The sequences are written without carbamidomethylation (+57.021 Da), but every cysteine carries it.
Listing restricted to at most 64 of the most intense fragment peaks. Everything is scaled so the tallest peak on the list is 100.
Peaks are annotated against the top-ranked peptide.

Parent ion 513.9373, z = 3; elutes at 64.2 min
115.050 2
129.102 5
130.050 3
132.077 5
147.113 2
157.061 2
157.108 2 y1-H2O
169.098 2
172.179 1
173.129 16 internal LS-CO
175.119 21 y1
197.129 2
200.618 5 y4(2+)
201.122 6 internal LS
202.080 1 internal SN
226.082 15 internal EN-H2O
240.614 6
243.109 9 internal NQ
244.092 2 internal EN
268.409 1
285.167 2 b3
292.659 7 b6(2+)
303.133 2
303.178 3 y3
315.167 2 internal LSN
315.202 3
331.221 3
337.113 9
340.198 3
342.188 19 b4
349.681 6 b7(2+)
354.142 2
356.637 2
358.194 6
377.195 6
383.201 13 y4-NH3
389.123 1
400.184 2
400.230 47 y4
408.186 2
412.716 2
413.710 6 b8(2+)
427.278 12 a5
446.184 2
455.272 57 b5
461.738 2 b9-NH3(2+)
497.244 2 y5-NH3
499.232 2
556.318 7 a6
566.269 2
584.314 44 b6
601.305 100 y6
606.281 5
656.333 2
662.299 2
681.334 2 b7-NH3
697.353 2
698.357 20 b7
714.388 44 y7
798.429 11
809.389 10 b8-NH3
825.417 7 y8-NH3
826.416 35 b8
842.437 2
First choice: RGAGIENQLSNPGAR
Match confidence: very high
Lower-ranked matches: none
Mods: none | Monoisotopic mass: 1538.7914 Da | Error: -0.8 ppm | Bond coverage: 10 of 14 | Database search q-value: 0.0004

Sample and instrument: This sample is of Phormidium sp. OSCR origin. Conditions of this sample: material: cell pellet; treatment: 13C-bicarbonate (2% 13C); setting: stirred photobioreactor, 16:8 h light:dark. Cleaved with trypsin. Recorded with HCD fragmentation (instrument: Q Exactive).